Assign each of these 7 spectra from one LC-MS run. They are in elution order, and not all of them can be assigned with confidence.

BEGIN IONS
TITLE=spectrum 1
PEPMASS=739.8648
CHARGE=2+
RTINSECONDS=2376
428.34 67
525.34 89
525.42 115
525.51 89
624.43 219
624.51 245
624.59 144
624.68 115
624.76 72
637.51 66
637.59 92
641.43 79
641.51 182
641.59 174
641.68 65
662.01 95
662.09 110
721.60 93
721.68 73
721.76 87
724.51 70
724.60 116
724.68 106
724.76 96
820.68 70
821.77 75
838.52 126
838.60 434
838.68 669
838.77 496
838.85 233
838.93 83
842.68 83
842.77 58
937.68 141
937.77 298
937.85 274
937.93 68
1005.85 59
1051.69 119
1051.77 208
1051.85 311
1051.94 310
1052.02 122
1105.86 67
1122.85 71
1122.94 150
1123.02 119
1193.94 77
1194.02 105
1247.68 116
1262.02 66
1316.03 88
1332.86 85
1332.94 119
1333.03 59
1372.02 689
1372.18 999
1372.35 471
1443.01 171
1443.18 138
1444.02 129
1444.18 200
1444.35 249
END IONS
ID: GVEAANVNSYQQAK
Estimated confidence: good, 90%
Modifications: none
Chemical formula: C62H99N19O23
Bonds covered: 11 of 13
Observed mass: 1477.715 Da
What each peak is:
* 428.34 = b5
* 525.42 = b6-NH3
* 624.51 = b7-NH3
* 637.59 = y5
* 641.51 = b7
* 662.09 = y12^2
* 724.60 = y6
* 820.68 = y7-H2O
* 821.77 = y7-NH3
* 838.68 = y7
* 842.68 = b9
* 937.77 = y8
* 1005.85 = b10
* 1051.85 = y9
* 1122.94 = y10
* 1194.02 = y11
* 1262.02 = b12
* 1332.94 = b13

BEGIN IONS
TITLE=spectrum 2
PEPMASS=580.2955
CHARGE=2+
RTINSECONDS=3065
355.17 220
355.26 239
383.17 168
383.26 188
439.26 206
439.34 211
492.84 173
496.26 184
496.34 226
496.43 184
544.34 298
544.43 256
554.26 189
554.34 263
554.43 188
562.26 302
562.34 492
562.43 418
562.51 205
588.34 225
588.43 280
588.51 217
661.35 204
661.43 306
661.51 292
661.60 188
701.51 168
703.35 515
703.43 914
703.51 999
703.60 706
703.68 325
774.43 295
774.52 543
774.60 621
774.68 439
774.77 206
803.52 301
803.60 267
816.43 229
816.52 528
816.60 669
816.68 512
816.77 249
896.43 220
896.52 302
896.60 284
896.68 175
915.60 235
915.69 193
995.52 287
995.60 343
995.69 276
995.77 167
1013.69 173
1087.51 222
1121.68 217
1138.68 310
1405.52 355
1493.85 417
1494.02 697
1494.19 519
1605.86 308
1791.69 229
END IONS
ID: EDVLDDQVVK
Estimated confidence: good, 90%
Modifications: none
Chemical formula: C49H82N12O20
Bonds covered: 5 of 9
Observed mass: 1158.576 Da
What each peak is:
* 439.34 = b4-H2O
* 544.43 = a5
* 554.34 = b5-H2O
* 588.43 = y5
* 703.51 = y6
* 816.60 = y7
* 896.52 = b8-H2O
* 915.60 = y8
* 995.60 = b9-H2O
* 1013.69 = b9

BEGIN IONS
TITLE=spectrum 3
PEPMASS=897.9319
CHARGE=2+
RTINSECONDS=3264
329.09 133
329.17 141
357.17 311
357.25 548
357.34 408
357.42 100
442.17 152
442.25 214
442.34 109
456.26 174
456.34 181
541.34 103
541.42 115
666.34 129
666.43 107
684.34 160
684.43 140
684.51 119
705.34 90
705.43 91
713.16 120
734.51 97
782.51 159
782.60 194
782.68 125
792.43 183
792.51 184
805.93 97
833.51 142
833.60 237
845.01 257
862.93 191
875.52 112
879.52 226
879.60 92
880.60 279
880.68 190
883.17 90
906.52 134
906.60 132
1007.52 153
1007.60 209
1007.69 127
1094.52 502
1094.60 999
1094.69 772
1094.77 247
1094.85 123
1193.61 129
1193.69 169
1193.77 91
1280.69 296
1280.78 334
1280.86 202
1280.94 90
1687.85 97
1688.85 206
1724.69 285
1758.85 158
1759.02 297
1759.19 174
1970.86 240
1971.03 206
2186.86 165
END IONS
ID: IANSESVSTNSC[Carbamidomethyl]LDGIK
Estimated confidence: good, 90%
Modifications: carbamidomethylation on C12
Chemical formula: C72H123N21O30S
Bonds covered: 8 of 16
Observed mass: 1793.849 Da
What each peak is:
* 684.34 = b7-NH3
* 705.43 = y6
* 792.51 = y7
* 805.93 = y15^2
* 906.52 = y8
* 1007.60 = y9
* 1094.60 = y10
* 1193.69 = y11
* 1280.78 = y12

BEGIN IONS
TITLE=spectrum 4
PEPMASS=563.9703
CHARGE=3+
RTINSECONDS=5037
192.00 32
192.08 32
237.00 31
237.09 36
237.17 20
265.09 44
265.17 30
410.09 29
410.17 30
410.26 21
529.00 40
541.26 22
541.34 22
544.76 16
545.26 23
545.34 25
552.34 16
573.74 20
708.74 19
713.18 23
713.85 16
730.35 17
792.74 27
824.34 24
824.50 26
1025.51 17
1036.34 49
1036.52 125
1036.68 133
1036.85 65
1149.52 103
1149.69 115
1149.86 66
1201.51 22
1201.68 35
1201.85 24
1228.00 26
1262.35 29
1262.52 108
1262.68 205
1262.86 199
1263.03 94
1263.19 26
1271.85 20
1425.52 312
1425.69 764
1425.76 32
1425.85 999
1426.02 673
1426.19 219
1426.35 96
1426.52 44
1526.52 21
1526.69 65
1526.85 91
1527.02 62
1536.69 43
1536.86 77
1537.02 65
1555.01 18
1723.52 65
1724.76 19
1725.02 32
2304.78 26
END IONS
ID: YTYILPDLATHNLR
Estimated confidence: tentative, 55%
Observed mass: 1688.889 Da
What each peak is:
* 237.09 = a2
* 265.09 = b2
* 410.17 = b3-H2O
* 541.34 = b4
* 824.50 = y7
* 1036.68 = y9
* 1149.69 = y10
* 1262.68 = y11
* 1425.85 = y12
* 1526.85 = y13

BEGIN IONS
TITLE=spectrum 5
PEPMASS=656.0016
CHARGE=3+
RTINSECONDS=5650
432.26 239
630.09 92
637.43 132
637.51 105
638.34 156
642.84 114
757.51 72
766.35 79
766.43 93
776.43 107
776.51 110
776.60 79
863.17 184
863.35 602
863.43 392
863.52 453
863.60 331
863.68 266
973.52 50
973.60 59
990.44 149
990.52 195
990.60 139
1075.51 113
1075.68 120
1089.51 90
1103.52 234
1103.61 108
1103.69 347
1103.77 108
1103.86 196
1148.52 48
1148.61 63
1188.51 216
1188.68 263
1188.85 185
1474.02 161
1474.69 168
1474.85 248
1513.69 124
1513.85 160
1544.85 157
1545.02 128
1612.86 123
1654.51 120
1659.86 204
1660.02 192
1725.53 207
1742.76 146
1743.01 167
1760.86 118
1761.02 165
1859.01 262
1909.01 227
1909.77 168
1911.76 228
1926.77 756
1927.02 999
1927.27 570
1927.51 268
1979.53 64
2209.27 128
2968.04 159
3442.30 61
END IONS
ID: IATANYIENIPEALYDR
Estimated confidence: good, 90%
Modifications: none
Chemical formula: C88H136N22O29
Bonds covered: 5 of 16
Observed mass: 1964.983 Da
What each peak is:
* 432.26 = y7^2
* 637.43 = y5
* 757.51 = b14^2
* 766.43 = y6
* 863.35 = y7
* 973.60 = b9-NH3
* 990.52 = b9
* 1103.69 = b10
* 1513.85 = b14
* 1659.86 = b15-NH3

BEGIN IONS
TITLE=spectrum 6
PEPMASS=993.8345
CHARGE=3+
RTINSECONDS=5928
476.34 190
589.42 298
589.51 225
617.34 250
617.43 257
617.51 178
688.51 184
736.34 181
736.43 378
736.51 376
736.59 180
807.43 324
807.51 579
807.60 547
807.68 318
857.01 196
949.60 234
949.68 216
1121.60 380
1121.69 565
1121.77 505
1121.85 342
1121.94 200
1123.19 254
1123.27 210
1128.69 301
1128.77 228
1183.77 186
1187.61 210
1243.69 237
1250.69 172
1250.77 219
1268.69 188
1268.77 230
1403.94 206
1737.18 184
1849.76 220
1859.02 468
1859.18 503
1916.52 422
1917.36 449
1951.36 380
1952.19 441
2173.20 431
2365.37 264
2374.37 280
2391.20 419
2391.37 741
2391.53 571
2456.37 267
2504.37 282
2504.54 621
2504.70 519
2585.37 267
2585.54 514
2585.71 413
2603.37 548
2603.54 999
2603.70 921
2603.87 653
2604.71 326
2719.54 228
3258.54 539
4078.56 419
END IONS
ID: [Carbamidomethyl]-NFVYIHSPIITSNDAEGAGEAFLVTTR
Estimated confidence: speculative, 25%
Other candidates: NFVYIH[Carbamidomethyl]SPIITSNDAEGAGEAFLVTTR (speculative, 5%)
Observed mass: 2978.482 Da
What each peak is, assuming the first:
* 476.34 = y4
* 589.42 = y5
* 736.43 = y6
* 807.51 = y7
* 949.60 = b17-H2O^2
* 1121.69 = y11
* 1128.69 = b9
* 1243.69 = b23-H2O^2
* 1250.77 = y12
* 1859.18 = b16
* 2173.20 = b20
* 2374.37 = b22-NH3
* 2391.37 = b22
* 2504.54 = b23
* 2585.37 = b24-H2O
* 2603.54 = b24

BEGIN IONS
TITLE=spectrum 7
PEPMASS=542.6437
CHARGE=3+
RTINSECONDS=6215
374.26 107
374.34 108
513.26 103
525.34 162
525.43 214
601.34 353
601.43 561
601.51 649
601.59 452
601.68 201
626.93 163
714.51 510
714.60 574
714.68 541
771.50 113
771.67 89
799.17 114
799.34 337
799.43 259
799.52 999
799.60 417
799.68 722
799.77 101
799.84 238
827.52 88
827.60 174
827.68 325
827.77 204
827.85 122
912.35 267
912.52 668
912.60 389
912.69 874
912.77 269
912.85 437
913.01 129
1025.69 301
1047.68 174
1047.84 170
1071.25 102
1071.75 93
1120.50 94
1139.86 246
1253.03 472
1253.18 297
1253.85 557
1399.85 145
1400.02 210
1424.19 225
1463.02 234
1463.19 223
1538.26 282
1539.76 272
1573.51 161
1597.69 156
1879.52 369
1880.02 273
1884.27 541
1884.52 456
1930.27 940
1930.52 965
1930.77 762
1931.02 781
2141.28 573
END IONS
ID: [Carbamidomethyl]-FRYFQIINLINK
Estimated confidence: speculative, 30%
Observed mass: 1624.909 Da
What each peak is:
* 374.34 = y3
* 513.26 = b7^2
* 601.51 = y5
* 626.93 = b9^2
* 714.60 = y6
* 771.50 = a5
* 799.52 = b5
* 827.68 = y7
* 912.69 = b6
* 1025.69 = b7
* 1139.86 = b8
* 1253.03 = b9

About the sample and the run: Species in the dataset: Mycoplasmoides genitalium G37 and Mycoplasma mycoides subsp. capri str. GM12. Experimental condition: strain: JCVI-Syn3A; material: membrane-enriched cell fraction; genotype: synthetic minimal genome; medium: SP4 medium with 3 mg/mL maltose; time: stationary phase; extract: trypsin/Lys-C digest, C18 cleanup. Peptides were produced with trypsin as the protease. Recorded on LTQ Orbitrap Velos Pro. Fragments were measured at unit resolution, so match them within 0.5 m/z.